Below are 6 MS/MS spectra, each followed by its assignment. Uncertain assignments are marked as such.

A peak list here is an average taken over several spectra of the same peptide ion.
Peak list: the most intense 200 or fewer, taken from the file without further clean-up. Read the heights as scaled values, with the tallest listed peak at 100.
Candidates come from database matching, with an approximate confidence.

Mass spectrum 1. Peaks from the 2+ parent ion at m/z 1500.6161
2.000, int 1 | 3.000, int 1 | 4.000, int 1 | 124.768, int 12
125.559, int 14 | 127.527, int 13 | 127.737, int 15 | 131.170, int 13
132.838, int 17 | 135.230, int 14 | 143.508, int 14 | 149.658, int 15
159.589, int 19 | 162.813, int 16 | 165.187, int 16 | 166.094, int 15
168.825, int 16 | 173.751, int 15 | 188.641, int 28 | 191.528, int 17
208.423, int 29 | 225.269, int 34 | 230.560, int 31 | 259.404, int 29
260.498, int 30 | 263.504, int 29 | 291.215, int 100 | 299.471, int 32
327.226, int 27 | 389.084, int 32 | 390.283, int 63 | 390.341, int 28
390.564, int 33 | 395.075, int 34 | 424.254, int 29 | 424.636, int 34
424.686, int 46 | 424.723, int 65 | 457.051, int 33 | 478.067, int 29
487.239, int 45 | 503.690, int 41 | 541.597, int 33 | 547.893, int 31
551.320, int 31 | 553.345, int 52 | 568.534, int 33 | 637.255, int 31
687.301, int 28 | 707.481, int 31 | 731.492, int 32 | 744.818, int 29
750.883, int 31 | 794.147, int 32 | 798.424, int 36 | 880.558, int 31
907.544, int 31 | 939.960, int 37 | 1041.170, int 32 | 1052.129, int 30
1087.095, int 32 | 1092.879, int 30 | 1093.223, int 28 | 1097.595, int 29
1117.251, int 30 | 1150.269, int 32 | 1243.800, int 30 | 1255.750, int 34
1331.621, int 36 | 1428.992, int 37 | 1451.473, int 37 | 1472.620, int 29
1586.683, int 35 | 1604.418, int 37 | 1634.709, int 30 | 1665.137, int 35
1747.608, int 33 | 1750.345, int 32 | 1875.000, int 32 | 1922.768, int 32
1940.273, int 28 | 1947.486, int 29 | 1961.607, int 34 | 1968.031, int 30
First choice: [iTRAQ4plex]-NNNDNNNDNNDNNDNNNDNMYVK[iTRAQ4plex]
Estimated confidence: low, 60%
Other candidates: none found
Annotated peaks: 291.215 [y1]; 390.283 [y2]; 553.345 [y3]; 798.424 [y5]; 487.239 [b3]

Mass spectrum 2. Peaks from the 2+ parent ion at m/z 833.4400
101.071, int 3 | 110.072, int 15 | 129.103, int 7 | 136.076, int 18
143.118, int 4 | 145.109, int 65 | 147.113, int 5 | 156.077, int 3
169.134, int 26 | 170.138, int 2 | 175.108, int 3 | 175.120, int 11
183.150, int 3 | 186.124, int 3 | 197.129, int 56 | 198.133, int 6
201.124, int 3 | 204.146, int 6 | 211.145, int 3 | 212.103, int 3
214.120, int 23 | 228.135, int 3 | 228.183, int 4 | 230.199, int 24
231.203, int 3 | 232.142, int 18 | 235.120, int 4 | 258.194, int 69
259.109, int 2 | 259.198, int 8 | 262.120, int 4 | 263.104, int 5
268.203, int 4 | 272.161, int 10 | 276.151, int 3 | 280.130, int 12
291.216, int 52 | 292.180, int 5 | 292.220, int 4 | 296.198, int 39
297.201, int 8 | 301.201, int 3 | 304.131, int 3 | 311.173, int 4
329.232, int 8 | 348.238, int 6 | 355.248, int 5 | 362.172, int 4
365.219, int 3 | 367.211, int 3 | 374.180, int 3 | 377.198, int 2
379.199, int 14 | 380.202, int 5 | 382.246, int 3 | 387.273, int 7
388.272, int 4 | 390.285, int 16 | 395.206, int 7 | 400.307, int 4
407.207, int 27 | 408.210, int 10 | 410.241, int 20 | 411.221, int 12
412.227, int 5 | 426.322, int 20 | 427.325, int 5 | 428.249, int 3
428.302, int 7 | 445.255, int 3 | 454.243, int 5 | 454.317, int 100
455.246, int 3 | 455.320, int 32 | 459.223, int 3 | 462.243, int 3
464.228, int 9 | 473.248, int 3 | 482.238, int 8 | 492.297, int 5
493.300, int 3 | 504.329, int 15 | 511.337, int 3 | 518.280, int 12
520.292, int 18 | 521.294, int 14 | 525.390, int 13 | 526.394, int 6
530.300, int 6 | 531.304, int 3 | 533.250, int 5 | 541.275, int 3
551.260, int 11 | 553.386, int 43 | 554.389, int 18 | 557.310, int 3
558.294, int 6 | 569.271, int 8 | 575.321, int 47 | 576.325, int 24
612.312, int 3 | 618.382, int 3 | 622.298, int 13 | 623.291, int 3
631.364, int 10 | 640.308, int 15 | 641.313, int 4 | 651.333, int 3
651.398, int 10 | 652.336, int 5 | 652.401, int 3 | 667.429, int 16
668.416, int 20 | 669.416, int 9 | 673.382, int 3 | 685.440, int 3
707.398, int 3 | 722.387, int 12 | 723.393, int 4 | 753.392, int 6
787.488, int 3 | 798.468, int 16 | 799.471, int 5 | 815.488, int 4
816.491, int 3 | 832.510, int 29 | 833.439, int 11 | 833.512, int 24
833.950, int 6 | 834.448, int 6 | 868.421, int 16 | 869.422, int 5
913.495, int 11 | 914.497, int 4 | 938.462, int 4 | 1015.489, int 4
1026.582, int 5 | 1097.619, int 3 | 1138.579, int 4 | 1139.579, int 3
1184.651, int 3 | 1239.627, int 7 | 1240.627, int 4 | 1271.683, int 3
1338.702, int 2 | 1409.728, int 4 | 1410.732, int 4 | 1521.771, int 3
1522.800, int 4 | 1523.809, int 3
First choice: [iTRAQ4plex]-SYSSAIDFFNVK[iTRAQ4plex]
Estimated confidence: high, 99%
Other candidates: none found
Calculated monoisotopic mass: 1664.8654 Da; Intensity explained: 27%
Annotated peaks: 291.216 [y1]; 390.285 [y2]; 504.329 [y3]; 651.398 [y4]; 798.468 [y5]; 913.495 [y6]; 1026.582 [y7]; 1097.619 [y8]; 1184.651 [y9]; 1271.683 [y10]; 232.142 [b1]; 395.206 [b2]; 482.238 [b3]; 569.271 [b4]; 640.308 [b5]; 753.392 [b6]; 868.421 [b7]; 1015.489 [b8]; 377.198 [b2-H2O]; 464.228 [b3-H2O]; 551.260 [b4-H2O]; 622.298 [b5-H2O]; 204.146 [a1]; 367.211 [a2]; 454.243 [a3]; 541.275 [a4]; 612.312 [a5]; 833.439 [precursor²⁺]; 272.161 [int SAI]; 136.076 [imm. Y]; 145.109 [tag ion]; 292.220 [y1 13C]; 455.246 [a3 13C]; 623.291 [b5-H2O 13C]; 641.313 [b5 13C]; 652.401 [y4 13C]; 799.471 [y5 13C]; 833.950 [precursor²⁺ 13C]; 834.448 [precursor²⁺ 13C2]; 869.422 [b7 13C]; 914.497 [y6 13C]

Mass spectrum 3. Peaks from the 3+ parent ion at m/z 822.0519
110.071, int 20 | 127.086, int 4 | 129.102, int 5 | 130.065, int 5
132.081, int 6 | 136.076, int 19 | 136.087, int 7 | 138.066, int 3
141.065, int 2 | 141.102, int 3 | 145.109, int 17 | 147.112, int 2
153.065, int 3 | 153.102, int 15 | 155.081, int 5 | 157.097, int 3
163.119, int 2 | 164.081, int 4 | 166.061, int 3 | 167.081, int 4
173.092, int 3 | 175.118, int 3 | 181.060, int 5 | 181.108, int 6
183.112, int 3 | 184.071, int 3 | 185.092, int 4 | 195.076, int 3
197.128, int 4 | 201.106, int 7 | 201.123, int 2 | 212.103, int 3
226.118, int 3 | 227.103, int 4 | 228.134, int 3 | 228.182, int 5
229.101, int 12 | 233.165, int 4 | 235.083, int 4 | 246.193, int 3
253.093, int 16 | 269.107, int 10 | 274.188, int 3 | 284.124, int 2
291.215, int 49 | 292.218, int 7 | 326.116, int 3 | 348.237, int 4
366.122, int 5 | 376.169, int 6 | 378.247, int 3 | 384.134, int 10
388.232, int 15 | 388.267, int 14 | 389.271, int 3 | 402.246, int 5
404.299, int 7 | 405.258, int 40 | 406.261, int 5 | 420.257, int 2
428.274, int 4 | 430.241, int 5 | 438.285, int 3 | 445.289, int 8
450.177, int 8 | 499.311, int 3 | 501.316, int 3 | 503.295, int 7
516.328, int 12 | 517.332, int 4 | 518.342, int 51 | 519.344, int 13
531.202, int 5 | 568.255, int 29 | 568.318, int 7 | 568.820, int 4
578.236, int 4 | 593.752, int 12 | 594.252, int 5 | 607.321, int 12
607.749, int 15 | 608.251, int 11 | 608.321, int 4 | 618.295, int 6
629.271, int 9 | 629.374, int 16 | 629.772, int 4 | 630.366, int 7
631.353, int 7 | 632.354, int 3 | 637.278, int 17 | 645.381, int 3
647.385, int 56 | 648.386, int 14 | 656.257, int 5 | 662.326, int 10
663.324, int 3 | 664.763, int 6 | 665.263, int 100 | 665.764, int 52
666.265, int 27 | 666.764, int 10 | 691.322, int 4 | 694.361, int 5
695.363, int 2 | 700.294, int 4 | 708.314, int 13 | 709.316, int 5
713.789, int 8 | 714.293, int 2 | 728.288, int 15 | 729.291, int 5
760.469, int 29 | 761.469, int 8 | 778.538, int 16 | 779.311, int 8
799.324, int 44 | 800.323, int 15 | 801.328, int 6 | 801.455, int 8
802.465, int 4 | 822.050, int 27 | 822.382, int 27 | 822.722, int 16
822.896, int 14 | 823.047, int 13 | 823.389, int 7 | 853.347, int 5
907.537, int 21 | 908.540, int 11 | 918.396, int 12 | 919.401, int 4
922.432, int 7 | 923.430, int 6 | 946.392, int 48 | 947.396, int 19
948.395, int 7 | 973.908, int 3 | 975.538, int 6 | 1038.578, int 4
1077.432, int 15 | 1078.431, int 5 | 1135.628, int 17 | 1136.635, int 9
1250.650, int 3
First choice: [iTRAQ4plex]-MYEC[Carbamidomethyl]AFMHDPMFIELNK[iTRAQ4plex]
Estimated confidence: high, 99%
Other candidates: none found
Calculated monoisotopic mass: 2463.1339 Da; Intensity explained: 71%
Annotated peaks: 291.215 [y1]; 405.258 [y2]; 518.342 [y3]; 647.385 [y4]; 760.469 [y5]; 907.537 [y6]; 1038.578 [y7]; 1135.628 [y8]; 568.318 [y8²⁺]; 1250.650 [y9]; 694.361 [y10²⁺]; 568.255 [b3]; 728.288 [b4]; 799.324 [b5]; 946.392 [b6]; 1077.432 [b7]; 607.749 [b8²⁺]; 665.263 [b9²⁺]; 713.789 [b10²⁺]; 779.311 [b11²⁺]; 973.908 [b14²⁺]; 274.188 [y1-NH3]; 388.232 [y2-NH3]; 501.316 [y3-NH3]; 629.374 [y4-H2O]; 656.257 [b9-H2O²⁺]; 700.294 [a4]; 918.396 [a6]; 822.050 [precursor³⁺]; 201.106 [int PM-CO]; 228.134 [int LN]; 229.101 [int PM]; 253.093 [int HD]; 269.107 [int MH]; 376.169 [int PMF]; 384.134 [int MHD]; 531.202 [int FMHD]; 618.295 [int PMFIE]; 110.071 [imm. H]; 136.076 [imm. Y]; 145.109 [tag ion]; 292.218 [y1 13C]; 406.261 [y2 13C]; 519.344 [y3 13C]; 568.820 [y8²⁺ 13C]; 608.251 [b8²⁺ 13C]; 630.366 [y4-H2O 13C]; 648.386 [y4 13C]; 665.764 [b9²⁺ 13C]; 666.265 [b9²⁺ 13C2]; 666.764 [b9²⁺ 13C3]; 714.293 [b10²⁺ 13C]; 729.291 [b4 13C]; 761.469 [y5 13C]; 800.323 [b5 13C]; 801.328 [b5 13C2]; 822.382 [precursor³⁺ 13C]; 822.722 [precursor³⁺ 13C2]; 823.047 [precursor³⁺ 13C3]; 908.540 [y6 13C]; 919.401 [a6 13C]; 947.396 [b6 13C]; 948.395 [b6 13C2]; 1078.431 [b7 13C]; 1136.635 [y8 13C]

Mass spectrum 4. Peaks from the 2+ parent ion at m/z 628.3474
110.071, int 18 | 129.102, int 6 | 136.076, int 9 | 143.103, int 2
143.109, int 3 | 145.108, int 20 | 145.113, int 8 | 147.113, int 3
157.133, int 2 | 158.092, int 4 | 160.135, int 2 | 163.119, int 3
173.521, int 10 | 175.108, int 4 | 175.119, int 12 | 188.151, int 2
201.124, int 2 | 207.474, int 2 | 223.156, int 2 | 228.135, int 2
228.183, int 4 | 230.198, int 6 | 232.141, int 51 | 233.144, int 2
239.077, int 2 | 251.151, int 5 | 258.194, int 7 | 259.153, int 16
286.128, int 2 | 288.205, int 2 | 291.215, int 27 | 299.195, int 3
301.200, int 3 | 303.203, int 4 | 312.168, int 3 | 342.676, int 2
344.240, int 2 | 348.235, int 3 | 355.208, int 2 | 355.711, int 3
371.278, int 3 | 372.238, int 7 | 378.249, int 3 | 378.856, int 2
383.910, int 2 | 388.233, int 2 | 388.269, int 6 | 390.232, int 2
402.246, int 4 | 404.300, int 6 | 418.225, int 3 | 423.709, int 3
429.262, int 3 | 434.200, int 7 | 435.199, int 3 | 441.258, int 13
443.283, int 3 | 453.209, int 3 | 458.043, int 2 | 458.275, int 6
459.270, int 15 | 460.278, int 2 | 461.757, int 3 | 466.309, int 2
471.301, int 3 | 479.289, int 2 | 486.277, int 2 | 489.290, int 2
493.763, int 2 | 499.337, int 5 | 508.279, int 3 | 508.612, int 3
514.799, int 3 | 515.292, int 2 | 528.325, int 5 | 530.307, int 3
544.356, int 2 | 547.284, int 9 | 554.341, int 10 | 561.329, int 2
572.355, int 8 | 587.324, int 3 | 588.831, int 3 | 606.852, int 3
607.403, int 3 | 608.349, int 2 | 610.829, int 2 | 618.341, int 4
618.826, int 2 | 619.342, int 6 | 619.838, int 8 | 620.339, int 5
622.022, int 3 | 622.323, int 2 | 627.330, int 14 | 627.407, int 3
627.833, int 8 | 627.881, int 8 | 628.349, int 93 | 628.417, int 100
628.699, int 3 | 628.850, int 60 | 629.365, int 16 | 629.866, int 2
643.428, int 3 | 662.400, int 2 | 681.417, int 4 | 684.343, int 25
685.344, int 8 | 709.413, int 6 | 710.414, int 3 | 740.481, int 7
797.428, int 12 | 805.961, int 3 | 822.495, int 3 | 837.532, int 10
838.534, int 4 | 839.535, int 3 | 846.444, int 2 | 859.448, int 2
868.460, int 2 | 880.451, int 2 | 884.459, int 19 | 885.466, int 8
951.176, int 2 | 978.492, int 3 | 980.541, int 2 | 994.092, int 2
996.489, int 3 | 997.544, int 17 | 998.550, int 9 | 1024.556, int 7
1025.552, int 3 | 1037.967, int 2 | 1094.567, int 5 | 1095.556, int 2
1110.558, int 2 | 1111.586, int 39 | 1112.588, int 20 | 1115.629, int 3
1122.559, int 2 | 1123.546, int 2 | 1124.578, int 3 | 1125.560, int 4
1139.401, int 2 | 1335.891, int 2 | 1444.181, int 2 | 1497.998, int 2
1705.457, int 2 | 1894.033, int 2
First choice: [iTRAQ4plex]-NLSIHLSDGR
Estimated confidence: high, 99%
Other candidates: none found
Calculated monoisotopic mass: 1254.6802 Da; Intensity explained: 48%
Annotated peaks: 175.119 [y1]; 232.141 [y2]; 434.200 [y4]; 547.284 [y5]; 684.343 [y6]; 342.676 [y6²⁺]; 797.428 [y7]; 884.459 [y8]; 997.544 [y9]; 259.153 [b1]; 372.238 [b2]; 459.270 [b3]; 572.355 [b4]; 709.413 [b5]; 355.208 [b5²⁺]; 822.495 [b6]; 1024.556 [b8]; 158.092 [y1-NH3]; 441.258 [b3-H2O]; 554.341 [b4-H2O]; 344.240 [a2]; 544.356 [a4]; 681.417 [a5]; 619.342 [precursor-H2O²⁺]; 619.838 [precursor-NH3²⁺]; 628.349 [precursor²⁺]; 201.124 [int LS]; 223.156 [int IH-CO]; 251.151 [int IH]; 453.209 [int HLSD]; 110.071 [imm. H]; 145.108 [tag ion]; 233.144 [y2 13C]; 435.199 [y4 13C]; 460.278 [b3 13C]; 620.339 [precursor-NH3²⁺ 13C]; 628.850 [precursor²⁺ 13C]; 685.344 [y6 13C]; 710.414 [b5 13C]; 885.466 [y8 13C]; 998.550 [y9 13C]; 1025.552 [b8 13C]

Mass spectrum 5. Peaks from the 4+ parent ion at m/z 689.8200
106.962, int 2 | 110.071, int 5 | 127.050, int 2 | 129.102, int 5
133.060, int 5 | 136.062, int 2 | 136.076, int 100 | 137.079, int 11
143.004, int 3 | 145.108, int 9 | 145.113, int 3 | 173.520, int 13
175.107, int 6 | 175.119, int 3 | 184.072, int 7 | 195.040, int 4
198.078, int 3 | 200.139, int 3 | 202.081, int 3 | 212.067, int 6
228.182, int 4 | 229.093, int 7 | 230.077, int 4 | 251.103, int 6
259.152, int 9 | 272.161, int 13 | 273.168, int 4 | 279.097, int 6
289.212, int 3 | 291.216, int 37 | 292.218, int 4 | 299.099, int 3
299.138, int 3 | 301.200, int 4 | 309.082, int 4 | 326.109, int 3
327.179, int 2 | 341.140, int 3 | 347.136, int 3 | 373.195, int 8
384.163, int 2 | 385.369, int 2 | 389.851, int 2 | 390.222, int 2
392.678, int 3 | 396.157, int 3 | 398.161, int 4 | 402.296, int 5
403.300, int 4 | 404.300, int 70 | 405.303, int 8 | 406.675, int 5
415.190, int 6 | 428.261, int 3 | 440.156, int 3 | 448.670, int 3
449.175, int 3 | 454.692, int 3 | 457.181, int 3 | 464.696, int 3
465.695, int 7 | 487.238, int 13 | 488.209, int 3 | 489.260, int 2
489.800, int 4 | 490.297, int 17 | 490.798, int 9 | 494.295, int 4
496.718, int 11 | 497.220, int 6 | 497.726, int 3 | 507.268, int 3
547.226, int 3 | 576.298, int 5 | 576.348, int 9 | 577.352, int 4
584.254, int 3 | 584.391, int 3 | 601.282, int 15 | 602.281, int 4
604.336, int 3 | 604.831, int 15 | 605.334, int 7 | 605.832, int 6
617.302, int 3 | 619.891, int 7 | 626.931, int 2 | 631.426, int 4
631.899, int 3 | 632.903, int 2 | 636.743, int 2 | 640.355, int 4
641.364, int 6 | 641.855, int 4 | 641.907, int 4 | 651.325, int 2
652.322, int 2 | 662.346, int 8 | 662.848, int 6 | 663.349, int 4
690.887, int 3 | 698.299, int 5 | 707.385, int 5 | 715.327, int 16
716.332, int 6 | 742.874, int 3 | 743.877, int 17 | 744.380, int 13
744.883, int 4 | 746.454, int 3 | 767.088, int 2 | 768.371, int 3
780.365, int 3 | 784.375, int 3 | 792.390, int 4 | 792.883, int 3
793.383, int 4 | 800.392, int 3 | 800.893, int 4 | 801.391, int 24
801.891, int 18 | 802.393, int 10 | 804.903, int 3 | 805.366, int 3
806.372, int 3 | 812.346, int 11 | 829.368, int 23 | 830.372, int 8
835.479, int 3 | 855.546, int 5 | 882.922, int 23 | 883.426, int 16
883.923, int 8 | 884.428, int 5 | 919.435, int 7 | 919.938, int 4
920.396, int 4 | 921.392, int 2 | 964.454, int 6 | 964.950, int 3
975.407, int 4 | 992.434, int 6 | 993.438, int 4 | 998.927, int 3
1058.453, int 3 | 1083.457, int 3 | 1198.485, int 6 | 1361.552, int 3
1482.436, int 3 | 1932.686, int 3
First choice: [iTRAQ4plex]-NNNNNNYYDYDNDK[iTRAQ4plex]MGDIK[iTRAQ4plex]
Estimated confidence: high, 99%
Other candidates: none found
Calculated monoisotopic mass: 2755.2509 Da; Intensity explained: 66%
Annotated peaks: 291.216 [y1]; 404.300 [y2]; 576.348 [y4]; 707.385 [y5]; 490.297 [y6²⁺]; 604.831 [y8²⁺]; 662.346 [y9²⁺]; 743.877 [y10²⁺]; 801.391 [y11²⁺]; 882.922 [y12²⁺]; 964.454 [y13²⁺]; 259.152 [b1]; 373.195 [b2]; 487.238 [b3]; 601.282 [b4]; 715.327 [b5]; 829.368 [b6]; 992.434 [b7]; 792.390 [y11-H2O²⁺]; 584.254 [b4-NH3]; 698.299 [b5-NH3]; 812.346 [b6-NH3]; 975.407 [b7-NH3]; 919.435 [precursor³⁺]; 202.081 [int DN-CO]; 229.093 [int NN]; 230.077 [int DN]; 251.103 [int YD-CO]; 279.097 [int YD]; 457.181 [int NNNN]; 576.298 [int DK[iTRAQ4plex]MG]; 617.302 [int DNDK[iTRAQ4plex]]; 136.076 [imm. Y]; 145.108 [tag ion]; 137.079 [imm. Y 13C]; 292.218 [y1 13C]; 405.303 [y2 13C]; 490.798 [y6²⁺ 13C]; 577.352 [y4 13C]; 602.281 [b4 13C]; 605.334 [y8²⁺ 13C]; 605.832 [y8²⁺ 13C2]; 662.848 [y9²⁺ 13C]; 663.349 [y9²⁺ 13C2]; 716.332 [b5 13C]; 744.380 [y10²⁺ 13C]; 744.883 [y10²⁺ 13C2]; 792.883 [y11-H2O²⁺ 13C]; 793.383 [y11-H2O²⁺ 13C2]; 801.891 [y11²⁺ 13C]; 802.393 [y11²⁺ 13C2]; 830.372 [b6 13C]; 883.426 [y12²⁺ 13C]; 883.923 [y12²⁺ 13C2]; 884.428 [y12²⁺ 13C3]; 964.950 [y13²⁺ 13C]; 993.438 [b7 13C]

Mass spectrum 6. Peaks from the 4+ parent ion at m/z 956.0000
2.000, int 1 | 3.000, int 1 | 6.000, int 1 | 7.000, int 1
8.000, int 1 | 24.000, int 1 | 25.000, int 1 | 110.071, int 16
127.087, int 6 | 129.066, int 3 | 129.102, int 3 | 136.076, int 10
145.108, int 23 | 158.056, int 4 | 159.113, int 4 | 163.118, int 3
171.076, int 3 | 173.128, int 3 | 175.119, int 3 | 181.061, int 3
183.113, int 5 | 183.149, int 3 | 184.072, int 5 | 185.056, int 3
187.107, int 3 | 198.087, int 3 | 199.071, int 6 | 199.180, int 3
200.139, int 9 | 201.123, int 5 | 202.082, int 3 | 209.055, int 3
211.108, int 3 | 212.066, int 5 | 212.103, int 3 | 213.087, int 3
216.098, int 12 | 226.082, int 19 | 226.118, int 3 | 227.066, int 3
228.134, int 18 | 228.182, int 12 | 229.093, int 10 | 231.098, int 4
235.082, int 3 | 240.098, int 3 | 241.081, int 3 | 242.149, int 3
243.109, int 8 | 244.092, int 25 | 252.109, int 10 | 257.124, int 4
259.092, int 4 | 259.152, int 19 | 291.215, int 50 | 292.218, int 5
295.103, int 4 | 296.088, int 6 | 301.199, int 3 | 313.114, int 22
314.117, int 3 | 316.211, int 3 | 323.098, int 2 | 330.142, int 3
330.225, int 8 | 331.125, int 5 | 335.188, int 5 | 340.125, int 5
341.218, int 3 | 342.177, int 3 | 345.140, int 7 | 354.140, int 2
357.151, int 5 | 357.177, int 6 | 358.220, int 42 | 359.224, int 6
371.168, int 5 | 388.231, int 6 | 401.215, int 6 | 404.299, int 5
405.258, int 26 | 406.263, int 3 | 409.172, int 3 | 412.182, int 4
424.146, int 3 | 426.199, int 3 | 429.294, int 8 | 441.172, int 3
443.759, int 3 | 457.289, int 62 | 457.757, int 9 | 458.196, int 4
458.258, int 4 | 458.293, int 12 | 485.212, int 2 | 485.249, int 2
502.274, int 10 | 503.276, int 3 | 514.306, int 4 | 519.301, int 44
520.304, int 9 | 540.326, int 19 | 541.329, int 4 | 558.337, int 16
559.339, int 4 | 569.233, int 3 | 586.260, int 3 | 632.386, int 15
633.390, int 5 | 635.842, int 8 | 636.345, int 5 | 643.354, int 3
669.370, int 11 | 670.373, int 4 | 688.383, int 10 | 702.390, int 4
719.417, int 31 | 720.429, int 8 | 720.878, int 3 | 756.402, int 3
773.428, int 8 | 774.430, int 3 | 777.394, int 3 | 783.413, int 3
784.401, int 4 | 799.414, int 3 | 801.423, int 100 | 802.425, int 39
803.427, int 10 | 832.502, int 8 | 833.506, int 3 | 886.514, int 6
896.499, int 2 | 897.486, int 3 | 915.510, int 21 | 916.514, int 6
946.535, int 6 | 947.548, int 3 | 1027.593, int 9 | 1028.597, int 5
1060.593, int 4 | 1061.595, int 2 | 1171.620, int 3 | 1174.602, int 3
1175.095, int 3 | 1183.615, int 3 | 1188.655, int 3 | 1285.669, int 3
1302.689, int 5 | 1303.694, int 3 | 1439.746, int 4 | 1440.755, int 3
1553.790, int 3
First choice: [iTRAQ4plex]-NVVTENIINESVTNNQQLLNHNQNNLSINNK[iTRAQ4plex]
Estimated confidence: high, 99%
Other candidates: none found
Calculated monoisotopic mass: 3819.9707 Da; Intensity explained: 77%
Annotated peaks: 291.215 [y1]; 405.258 [y2]; 519.301 [y3]; 632.386 [y4]; 719.417 [y5]; 832.502 [y6]; 946.535 [y7]; 1060.593 [y8]; 1188.655 [y9]; 1302.689 [y10]; 1439.746 [y11]; 1553.790 [y12]; 777.394 [y12²⁺]; 259.152 [b1]; 358.220 [b2]; 457.289 [b3]; 558.337 [b4]; 801.423 [b6]; 1027.593 [b8]; 388.231 [y2-NH3]; 502.274 [y3-NH3]; 702.390 [y5-NH3]; 1171.620 [y9-NH3]; 1285.669 [y10-NH3]; 1174.602 [y19-NH3²⁺]; 540.326 [b4-H2O]; 669.370 [b5-H2O]; 783.413 [b6-H2O]; 784.401 [b6-NH3]; 896.499 [b7-H2O]; 897.486 [b7-NH3]; 330.225 [a2]; 429.294 [a3]; 773.428 [a6]; 159.113 [int SV-CO]; 173.128 [int VT-CO]; 183.113 [int VT-H2O]; 187.107 [int SV]; 198.087 [int TN-H2O]; 200.139 [int NI-CO]; 201.123 [int VT]; 213.087 [int TE-H2O]; 216.098 [int TN]; 226.082 [int EN-H2O]; 228.134 [int NI]; 229.093 [int NN]; 231.098 [int TE]; 242.149 [int QL]; 243.109 [int NQ]; 244.092 [int EN]; 252.109 [int NH]; 257.124 [int QQ]; 313.114 [int NES-H2O]; 330.142 [int TNN]; 331.125 [int NES]; 341.218 [int NII]; 342.177 [int NNL]; 345.140 [int TEN]; 357.151 [int NNQ]; 357.177 [int ENI]; 371.168 [int NQQ]; 458.196 [int TNNQ]; 485.212 [int NNQQ]; 110.071 [imm. H]; 145.108 [tag ion]; 292.218 [y1 13C]; 314.117 [int NES-H2O 13C]; 359.224 [b2 13C]; 406.263 [y2 13C]; 503.276 [y3-NH3 13C]; 520.304 [y3 13C]; 541.329 [b4-H2O 13C]; 559.339 [b4 13C]; 633.390 [y4 13C]; 670.373 [b5-H2O 13C]; 720.429 [y5 13C]; 774.430 [a6 13C]; 802.425 [b6 13C]; 803.427 [b6 13C2]; 833.506 [y6 13C]; 947.548 [y7 13C]; 1028.597 [b8 13C]; 1061.595 [y8 13C]; 1175.095 [y19-NH3²⁺ 13C]; 1303.694 [y10 13C]; 1440.755 [y11 13C]

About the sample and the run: This sample is of Plasmodium falciparum origin. Fragmentation method: HCD.